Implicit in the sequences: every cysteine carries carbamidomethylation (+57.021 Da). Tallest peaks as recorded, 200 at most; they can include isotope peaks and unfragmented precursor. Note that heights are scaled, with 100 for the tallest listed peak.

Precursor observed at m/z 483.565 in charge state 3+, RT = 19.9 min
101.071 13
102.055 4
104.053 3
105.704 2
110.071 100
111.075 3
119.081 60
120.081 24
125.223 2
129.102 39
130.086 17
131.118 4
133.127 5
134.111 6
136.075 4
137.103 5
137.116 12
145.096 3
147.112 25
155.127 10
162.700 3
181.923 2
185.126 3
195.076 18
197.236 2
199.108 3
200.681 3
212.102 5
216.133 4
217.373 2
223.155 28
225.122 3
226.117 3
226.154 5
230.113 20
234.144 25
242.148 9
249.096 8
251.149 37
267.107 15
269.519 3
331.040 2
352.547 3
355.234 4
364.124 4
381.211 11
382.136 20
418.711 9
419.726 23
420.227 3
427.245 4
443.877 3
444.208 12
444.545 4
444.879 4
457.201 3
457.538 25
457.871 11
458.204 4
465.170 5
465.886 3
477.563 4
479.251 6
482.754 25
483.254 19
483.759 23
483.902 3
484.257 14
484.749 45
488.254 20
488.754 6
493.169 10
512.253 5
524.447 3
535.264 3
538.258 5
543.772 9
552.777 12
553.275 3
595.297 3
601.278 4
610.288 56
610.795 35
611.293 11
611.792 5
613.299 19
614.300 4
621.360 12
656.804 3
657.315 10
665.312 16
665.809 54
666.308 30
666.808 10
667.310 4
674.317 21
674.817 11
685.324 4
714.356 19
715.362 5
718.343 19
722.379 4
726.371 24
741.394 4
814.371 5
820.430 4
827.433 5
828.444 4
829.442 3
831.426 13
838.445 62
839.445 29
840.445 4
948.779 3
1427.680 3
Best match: TQDEHPKTMFSK 0.99
Molecular formula: C62H97N17O21S; Calculated mass: 1447.6766 Da; Taxon: Homo sapiens
Marked peaks:
147.112,y1
234.144,y2
381.211,y3
512.253,y4
613.299,y5
741.394,y6
838.445,y7
419.726,y7 2+
488.254,y8 2+
552.777,y9 2+
610.288,y10 2+
674.317,y11 2+
230.113,b2
129.102,y1-H2O
130.086,y1-NH3
216.133,y2-H2O
820.430,y7-H2O
479.251,y8-H2O 2+
543.772,y9-H2O 2+
665.312,y11-H2O 2+
665.809,y11-NH3 2+
212.102,b2-H2O
477.563,prec-H2O 3+
226.154,int PK
249.096,int EH-H2O
267.107,int EH
364.124,int DEH-H2O
382.136,int DEH
101.071,immonium Q
102.055,immonium E
104.053,immonium M
110.071,immonium H
120.081,immonium F
111.075,immonium H 13C
420.227,y7 2+ 13C
488.754,y8 2+ 13C
553.275,y9 2+ 13C
610.795,y10 2+ 13C
611.293,y10 2+ 13C2
611.792,y10 2+ 13C3
614.300,y5 13C
666.308,y11-NH3 2+ 13C
666.808,y11-NH3 2+ 13C2
667.310,y11-NH3 2+ 13C3
674.817,y11 2+ 13C
839.445,y7 13C
840.445,y7 13C2

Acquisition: The biological material was derived from Homo sapiens. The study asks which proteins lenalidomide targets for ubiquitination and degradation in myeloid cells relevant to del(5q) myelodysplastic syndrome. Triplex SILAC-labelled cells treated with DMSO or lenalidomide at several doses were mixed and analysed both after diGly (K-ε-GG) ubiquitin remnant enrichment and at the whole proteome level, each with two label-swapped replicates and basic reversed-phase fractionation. The peptides come from proteins digested with trypsin. For these spectra the fragmentation method was HCD.